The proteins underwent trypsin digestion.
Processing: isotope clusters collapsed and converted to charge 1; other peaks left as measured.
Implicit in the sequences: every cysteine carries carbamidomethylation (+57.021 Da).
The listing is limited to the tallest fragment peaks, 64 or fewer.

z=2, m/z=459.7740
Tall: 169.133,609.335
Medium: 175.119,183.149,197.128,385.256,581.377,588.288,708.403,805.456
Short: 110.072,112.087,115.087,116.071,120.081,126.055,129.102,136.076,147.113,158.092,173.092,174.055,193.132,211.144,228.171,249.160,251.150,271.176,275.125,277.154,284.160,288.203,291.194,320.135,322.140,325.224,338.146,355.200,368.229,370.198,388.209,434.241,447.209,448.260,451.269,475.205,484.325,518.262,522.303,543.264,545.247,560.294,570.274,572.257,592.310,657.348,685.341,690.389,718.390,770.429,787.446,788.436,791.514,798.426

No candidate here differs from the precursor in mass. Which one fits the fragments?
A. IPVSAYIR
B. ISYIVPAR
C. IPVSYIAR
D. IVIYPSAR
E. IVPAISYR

Option A. Series b and y, matched ions: 8 for A, 2 for B, 6 for C, 2 for D and 4 for E.

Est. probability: 99%
Peak labels:
609.335: y5
169.133: int(PV-CO)
708.403: y6
805.456: y7
175.119: y1
197.128: int(PV)
183.149: a2
211.144: b2
522.303: y4
271.176: y2-NH3
787.446: y7-H2O
451.269: y3
136.076: Y immonium
322.140: int(SAY)
284.160: int(PVS)
690.389: y6-H2O
158.092: y1-NH3
288.203: y2
434.241: y3-NH3
592.310: y5-NH3
518.262: int(PVSAY)
355.200: int(PVSA)
788.436: y7-NH3
193.132: b2-H2O
112.087: R-NH3 immonium
249.160: int(YI-CO)
277.154: int(YI)